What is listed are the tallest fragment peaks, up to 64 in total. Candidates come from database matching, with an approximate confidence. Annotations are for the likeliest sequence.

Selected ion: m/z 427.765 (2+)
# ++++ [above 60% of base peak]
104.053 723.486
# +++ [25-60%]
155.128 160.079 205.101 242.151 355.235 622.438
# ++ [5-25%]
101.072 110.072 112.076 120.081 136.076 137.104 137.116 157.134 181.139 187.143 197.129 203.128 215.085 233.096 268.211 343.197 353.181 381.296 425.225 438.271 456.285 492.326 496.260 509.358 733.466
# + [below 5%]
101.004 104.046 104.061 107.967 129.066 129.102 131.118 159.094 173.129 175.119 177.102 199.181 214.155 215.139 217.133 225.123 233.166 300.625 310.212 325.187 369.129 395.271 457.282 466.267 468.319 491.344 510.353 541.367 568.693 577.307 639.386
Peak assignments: y1 at 155.13; y2 at 268.21; y3 at 381.30; y4 at 509.36; y5 at 622.44; y6 at 723.49; b2 at 233.10; y1-18 at 137.12; y4-18 at 491.34; y4-17 at 492.33; b2-18 at 215.09; a2 at 205.10; int TL-28 at 187.14; int TL-18 at 197.13; int LQ-28 at 214.16; int TL at 215.14; int LQ at 242.15; int TLQ-18 at 325.19; int TLQ at 343.20; int LQL at 355.24; int TLQL at 456.29; int LQLI at 468.32; immonium Q at 101.07; immonium M at 104.05
Possible identities:
1) MTLQLIK[+8.0142] (99%)
Mods: a heavy SILAC label on K7
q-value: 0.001
Protein match: Suppressor of SWI4 1 homolog (PPAN, Q9NQ55)
Protein positions: 279-285
Protein's organism: Homo sapiens
Neutral mass: 853.515 Da
Order taken from the database: none

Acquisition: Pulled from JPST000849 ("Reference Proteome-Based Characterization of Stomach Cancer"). The origin of the sample is Homo sapiens. Sample conditions: strain: SNU-1; material: cells; health: stomach cancer; fraction: fraction 7. For digestion, trypsin was used. Note that the data were acquired on Q Exactive with HCD fragmentation.